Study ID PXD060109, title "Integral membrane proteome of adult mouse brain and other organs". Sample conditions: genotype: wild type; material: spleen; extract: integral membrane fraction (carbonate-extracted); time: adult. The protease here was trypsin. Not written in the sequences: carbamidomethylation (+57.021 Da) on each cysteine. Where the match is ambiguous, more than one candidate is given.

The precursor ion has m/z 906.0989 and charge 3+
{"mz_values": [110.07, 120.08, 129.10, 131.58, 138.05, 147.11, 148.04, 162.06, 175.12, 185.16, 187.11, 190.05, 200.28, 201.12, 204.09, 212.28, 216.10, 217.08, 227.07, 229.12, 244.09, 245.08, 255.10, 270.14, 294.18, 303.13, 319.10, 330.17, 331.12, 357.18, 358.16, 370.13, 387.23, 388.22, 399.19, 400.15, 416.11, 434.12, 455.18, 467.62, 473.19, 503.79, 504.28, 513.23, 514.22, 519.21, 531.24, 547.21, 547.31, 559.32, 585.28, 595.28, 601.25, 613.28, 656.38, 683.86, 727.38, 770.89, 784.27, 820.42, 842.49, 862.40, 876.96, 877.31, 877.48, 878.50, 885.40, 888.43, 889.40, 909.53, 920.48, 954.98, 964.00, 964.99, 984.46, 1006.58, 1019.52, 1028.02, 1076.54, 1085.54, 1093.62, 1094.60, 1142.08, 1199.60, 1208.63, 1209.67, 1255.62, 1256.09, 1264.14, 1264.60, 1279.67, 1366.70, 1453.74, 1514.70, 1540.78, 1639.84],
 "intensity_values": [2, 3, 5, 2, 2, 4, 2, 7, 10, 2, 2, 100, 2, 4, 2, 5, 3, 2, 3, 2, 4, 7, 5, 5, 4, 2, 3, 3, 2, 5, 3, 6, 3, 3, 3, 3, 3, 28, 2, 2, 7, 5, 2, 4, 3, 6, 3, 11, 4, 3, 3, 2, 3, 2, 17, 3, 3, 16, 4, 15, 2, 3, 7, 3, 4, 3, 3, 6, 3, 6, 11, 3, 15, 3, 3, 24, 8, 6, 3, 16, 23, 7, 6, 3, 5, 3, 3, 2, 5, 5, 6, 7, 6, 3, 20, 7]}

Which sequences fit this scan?
#1 (ac)-M(ox)EDIDQSSLVSSSADSPPRPPPAFK (0.99)

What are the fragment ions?
120.08,imm F
129.10,y1-18
147.11,y1
162.06,a1
187.11,internal-VS
190.05,b1
201.12,internal-SL
216.10,internal-QS
217.08,internal-ED-28
227.07,internal-ED-18
229.12,internal-DI
244.09,internal-DQ
245.08,internal-ED
255.10,b2-64
294.18,y2
303.13,internal-QSS
319.10,b2
331.12,internal-DQS
357.18,internal-IDQ
358.16,internal-EDI
370.13,b3-64
387.23,internal-SSLV
416.11,b3-18
434.12,b3
473.19,internal-EDID
503.79,y9^2
519.21,a4
547.21,b4
547.31,y10^2
559.32,y5
656.38,y6
683.86,y13^2
727.38,y14^2
770.89,y15^2
820.42,y16^2
876.96,y17^2
877.31,b7
909.53,y8
920.48,y18^2
954.98,y19-18^2
964.00,y19^2
1006.58,y9
1019.52,y20-17^2
1028.02,y20^2
1076.54,y21-18^2
1085.54,y21^2
1093.62,y10
1142.08,y22^2
1199.60,y23^2
1208.63,y11
1255.62,y24-17^2
1264.14,y24^2
1279.67,y12
1366.70,y13
1453.74,y14
1540.78,y15
1639.84,y16

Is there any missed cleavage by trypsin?
There are none.

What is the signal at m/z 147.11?
Assignment for m/z 147.11: y1, i.e. the last residue (K), charge 1+.

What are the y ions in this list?
y1, y2, y5, y6, y8, y9, y10, y11, y12, y13, y14, y15, y16, y17, y18, y19, y20, y21, y22, y23 and y24.